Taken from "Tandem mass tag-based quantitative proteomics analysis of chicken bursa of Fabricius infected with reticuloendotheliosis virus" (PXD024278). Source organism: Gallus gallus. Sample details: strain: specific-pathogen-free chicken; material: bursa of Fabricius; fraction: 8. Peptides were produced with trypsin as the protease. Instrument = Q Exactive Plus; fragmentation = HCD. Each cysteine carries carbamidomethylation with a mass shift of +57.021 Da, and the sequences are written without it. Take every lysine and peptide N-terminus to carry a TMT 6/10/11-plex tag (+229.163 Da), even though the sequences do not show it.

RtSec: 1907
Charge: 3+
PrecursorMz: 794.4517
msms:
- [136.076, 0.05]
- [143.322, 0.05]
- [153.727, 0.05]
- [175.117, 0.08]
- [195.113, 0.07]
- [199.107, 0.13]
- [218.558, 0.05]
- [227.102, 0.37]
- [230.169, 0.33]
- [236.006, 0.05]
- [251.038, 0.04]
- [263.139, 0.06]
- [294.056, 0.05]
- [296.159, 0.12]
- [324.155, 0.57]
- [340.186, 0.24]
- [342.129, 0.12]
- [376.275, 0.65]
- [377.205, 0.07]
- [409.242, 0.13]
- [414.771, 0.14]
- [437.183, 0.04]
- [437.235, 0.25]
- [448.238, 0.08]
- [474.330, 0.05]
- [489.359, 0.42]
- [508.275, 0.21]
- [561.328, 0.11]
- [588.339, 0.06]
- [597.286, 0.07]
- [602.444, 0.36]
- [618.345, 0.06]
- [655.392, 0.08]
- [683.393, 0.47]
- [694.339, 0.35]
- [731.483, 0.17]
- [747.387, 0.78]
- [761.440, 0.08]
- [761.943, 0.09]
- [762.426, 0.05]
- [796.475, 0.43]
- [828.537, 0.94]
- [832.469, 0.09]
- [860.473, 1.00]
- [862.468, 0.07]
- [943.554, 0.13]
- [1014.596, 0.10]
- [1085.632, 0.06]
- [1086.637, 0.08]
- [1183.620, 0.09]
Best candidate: M[Oxidation]ALGEIPPEIAADPELIK
Reliability: confident
Other possibilities: -
Modifications: oxidation on M1
Theoretical neutral mass: 2380.3329 Da
Backbone bonds with an ion: 15 of 17
Observed mass: 2380.333 Da
Labelled peaks: 860.473: b6 | 828.537: y5 | 747.387: b5 | 376.275: y1 | 324.155: internal-PPE | 683.393: b5-64 | 796.475: b6-64 | 489.359: y2 | 227.102: internal-PE | 602.444: y3 | 230.169: whole tag | 437.235: internal-EIPP | 340.186: internal-EIP | 508.275: internal-PPEIA | 731.483: y4 | 414.771: y5(2+) | 943.554: y6 | 199.107: internal-PE-28 | 342.129: internal-DPE | 561.328: b3 | 1014.596: y7 | 1183.620: b9 | 761.943: y12(2+) isotope | 655.392: y10-18(2+) | 448.238: b2 | 761.440: y12(2+) | 377.205: b1 | 195.113: internal-PP | 597.286: internal-PEIAAD | 618.345: b4 | 1085.632: y8